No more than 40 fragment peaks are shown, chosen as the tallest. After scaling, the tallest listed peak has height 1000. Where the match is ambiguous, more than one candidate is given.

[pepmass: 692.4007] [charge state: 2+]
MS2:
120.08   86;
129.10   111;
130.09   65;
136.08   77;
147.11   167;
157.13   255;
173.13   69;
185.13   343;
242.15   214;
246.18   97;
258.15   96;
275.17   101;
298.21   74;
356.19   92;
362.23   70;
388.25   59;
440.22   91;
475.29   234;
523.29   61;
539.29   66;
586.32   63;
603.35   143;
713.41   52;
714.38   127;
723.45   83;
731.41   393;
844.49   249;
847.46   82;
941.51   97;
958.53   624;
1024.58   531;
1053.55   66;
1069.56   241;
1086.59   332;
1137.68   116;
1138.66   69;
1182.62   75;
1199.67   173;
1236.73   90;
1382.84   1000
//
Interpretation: ALLQNIQQSIQK, 0.99
Modifications: none
Formula: C60H106N18O19
Intensity explained: 61%
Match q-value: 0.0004
Residues the ladder does not order: A1-L2
Peaks accounted for: y8 = 958.53 | y6 = 731.41 | b2 = 185.13 | y9 = 1086.59 | a2 = 157.13 | y7 = 844.49 | y9-NH3 = 1069.56 | y4 = 475.29 | internal-LQ = 242.15 | y10 = 1199.67 | y1 = 147.11 | y5 = 603.35 | y6-NH3 = 714.38 | y1-H2O = 129.10 | y2 = 275.17 | y8-NH3 = 941.51 | y2-NH3 = 258.15 | internal-LQN = 356.19 | b3 = 298.21 | y1-NH3 = 130.09 | y5-NH3 = 586.32 | b5-NH3 = 523.29 | y3 = 388.25

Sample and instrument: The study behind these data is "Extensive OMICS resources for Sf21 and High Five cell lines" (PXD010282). The study's record names Spodoptera frugiperda and Trichoplusia ni. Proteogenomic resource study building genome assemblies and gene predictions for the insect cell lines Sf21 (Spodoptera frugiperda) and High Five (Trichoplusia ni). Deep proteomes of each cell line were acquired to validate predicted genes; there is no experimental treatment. Sample details: strain: High Five; material: cells; extract: tryptic peptides, high pH reversed-phase prefractionated; method: MaxQuant Andromeda peak list, HCD FTMS. Protease used: trypsin. Fragment m/z values are singly charged equivalents where a charge could be assigned, and as recorded otherwise.